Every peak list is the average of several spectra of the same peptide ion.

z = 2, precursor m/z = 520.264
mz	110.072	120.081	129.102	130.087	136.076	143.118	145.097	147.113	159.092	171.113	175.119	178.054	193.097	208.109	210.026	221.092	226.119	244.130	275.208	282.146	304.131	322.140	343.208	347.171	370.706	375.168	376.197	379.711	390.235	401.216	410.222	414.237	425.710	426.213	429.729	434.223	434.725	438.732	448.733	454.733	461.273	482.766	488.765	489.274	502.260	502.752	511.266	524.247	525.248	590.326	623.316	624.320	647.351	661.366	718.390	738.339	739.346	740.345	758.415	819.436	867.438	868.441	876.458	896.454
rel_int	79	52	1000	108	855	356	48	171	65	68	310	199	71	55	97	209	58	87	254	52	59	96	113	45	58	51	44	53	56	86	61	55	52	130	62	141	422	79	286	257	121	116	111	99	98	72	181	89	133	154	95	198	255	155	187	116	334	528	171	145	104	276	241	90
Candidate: YGTAWADKK (near certain, 99%)
PTMs: none | Theoretical neutral mass: 1038.5134 Da | Cleavages seen: 8 of 8 | Protein's organism: Escherichia coli | Order not shown by the fragments: none
Matched peaks: {"129.102": "y1-H2O", "130.087": "y1-NH3", "136.076": "imm. Y", "147.113": "y1", "159.092": "imm. W", "193.097": "a2", "221.092": "b2", "275.208": "y2", "304.131": "b3-H2O", "322.140": "b3", "375.168": "b4-H2O", "390.235": "y3", "401.216": "y7-H2O 2+", "410.222": "y7 2+", "429.729": "y8-H2O 2+", "438.732": "y8 2+", "461.273": "y4", "647.351": "y5", "718.390": "y6", "819.436": "y7", "876.458": "y8"}

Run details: Derived from Escherichia coli. The technique used to fragment the peptides was HCD.